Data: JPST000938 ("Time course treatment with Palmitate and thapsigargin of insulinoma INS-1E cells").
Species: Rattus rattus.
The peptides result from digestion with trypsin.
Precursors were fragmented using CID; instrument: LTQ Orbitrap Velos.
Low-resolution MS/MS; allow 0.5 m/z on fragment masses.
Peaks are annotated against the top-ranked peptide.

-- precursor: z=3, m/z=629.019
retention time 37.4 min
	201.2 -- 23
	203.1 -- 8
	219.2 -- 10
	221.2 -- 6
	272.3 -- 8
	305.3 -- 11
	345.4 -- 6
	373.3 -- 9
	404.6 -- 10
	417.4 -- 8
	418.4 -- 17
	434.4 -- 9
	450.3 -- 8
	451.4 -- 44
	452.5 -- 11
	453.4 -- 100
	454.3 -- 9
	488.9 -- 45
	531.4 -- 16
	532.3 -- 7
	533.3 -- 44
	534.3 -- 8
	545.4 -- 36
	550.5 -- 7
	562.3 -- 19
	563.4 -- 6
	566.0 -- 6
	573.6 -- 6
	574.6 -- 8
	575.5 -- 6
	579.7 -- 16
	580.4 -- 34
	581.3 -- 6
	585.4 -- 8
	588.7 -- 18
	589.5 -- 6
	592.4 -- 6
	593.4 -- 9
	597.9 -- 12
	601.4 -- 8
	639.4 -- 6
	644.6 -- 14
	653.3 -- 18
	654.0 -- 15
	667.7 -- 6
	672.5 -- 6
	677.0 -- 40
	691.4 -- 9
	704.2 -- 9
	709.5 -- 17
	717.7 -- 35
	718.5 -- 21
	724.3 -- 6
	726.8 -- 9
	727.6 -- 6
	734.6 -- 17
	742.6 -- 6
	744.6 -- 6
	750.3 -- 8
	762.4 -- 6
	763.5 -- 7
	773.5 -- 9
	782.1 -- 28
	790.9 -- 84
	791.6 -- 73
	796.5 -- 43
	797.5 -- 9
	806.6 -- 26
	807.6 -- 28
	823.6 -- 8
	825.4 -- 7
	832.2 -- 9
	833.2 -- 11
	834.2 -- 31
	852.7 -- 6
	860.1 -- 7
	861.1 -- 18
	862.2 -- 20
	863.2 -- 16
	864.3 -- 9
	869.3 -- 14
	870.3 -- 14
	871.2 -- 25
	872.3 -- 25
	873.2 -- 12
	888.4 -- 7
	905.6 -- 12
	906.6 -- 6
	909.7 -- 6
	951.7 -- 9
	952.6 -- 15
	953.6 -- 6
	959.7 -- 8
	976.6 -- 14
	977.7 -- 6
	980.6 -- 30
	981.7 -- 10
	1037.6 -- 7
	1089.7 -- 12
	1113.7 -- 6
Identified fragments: 345.4 -> b3++ | 418.4 -> b1 | 434.4 -> y1-NH3 | 451.4 -> y1 | 452.5 -> y1 iso1 | 453.4 -> b5++ | 488.9 -> b6++ | 533.3 -> b2 | 534.3 -> b2 iso1 | 545.4 -> b7++ | 580.4 -> y2 | 581.3 -> y2 iso1 | 672.5 -> b3-NH3 | 677.0 -> y9++ | 691.4 -> y3-H2O | 709.5 -> y3 | 717.7 -> b10++ | 734.6 -> y10++ | 773.5 -> b4-NH3 | 796.5 -> y4 | 797.5 -> y4 iso1 | 905.6 -> b5 | 906.6 -> b5 iso1 | 909.7 -> y5 | 976.6 -> b6 | 977.7 -> b6 iso1 | 980.6 -> y6 | 981.7 -> y6 iso1 | 1089.7 -> b7
Best hit: [+304.2054]-IDRTDAISEEK[+304.2054], 0.99
Calculated mass: 1884.0414 Da
Explained intensity: 41%
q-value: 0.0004
Source protein: small monomeric GTPase (Sar1a, A0A8I5ZTV6)
Protein positions: 136-146
Precursor neutral mass: 1884.035 Da
Stretches of unproven order: T4-D5